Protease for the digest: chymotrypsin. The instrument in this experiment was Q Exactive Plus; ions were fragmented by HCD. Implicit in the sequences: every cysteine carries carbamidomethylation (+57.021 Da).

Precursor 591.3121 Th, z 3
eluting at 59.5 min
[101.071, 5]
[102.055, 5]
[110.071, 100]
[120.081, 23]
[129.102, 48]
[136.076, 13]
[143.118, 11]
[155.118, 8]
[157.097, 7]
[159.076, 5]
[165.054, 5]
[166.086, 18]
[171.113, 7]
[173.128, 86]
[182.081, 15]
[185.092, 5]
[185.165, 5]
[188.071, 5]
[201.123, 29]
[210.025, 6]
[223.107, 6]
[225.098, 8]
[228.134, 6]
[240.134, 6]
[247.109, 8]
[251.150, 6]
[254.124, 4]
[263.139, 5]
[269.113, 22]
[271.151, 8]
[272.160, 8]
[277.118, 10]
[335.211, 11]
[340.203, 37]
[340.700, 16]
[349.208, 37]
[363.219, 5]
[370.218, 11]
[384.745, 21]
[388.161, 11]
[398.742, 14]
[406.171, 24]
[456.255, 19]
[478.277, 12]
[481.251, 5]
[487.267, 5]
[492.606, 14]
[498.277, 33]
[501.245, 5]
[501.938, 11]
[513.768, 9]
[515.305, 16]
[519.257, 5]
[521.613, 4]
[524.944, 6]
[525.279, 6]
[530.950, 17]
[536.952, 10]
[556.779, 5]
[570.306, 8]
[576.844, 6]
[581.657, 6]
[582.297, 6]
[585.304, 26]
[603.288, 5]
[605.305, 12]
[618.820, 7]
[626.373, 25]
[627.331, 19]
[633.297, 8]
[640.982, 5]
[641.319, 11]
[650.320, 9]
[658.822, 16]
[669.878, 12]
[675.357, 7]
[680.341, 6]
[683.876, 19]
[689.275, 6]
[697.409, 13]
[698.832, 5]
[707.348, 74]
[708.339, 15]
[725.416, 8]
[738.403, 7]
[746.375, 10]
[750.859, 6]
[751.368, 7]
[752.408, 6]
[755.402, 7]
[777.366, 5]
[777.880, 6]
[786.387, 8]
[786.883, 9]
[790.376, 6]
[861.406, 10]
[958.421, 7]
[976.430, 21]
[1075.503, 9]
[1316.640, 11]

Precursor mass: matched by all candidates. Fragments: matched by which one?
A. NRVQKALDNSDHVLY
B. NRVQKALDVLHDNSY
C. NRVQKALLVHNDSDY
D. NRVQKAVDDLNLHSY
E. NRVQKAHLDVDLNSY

NRVQKAVDDLNLHSY, choice D.

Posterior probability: 0.90
Explained peaks: 182.08 is y1, 269.11 is y2, 406.17 is y3, 519.26 is y4, 633.30 is y5, 746.38 is y6, 861.41 is y7, 976.43 is y8, 1075.50 is y9, 271.15 is b2, 370.22 is b3, 498.28 is b4, 626.37 is b5, 697.41 is b6, 349.21 is b6²⁺, 398.74 is b7²⁺, 456.26 is b8²⁺, 513.77 is b9²⁺, 570.31 is b10²⁺, 627.33 is b11²⁺, 683.88 is b12²⁺, 752.41 is b13²⁺, 388.16 is y3-H2O, 501.25 is y4-H2O, 958.42 is y8-H2O, 254.12 is b2-NH3, 481.25 is b4-NH3, 340.20 is b6-H2O²⁺, 618.82 is b11-NH3²⁺, 675.36 is b12-NH3²⁺, 585.30 is prec-H2O³⁺, 143.12 is int(AV-CO), 171.11 is int(AV), 225.10 is int(HS), 228.13 is int(VQ), 251.15 is int(LH), 478.28 is int(LNLH), 101.07 is immonium Q, 110.07 is immonium H, 136.08 is immonium Y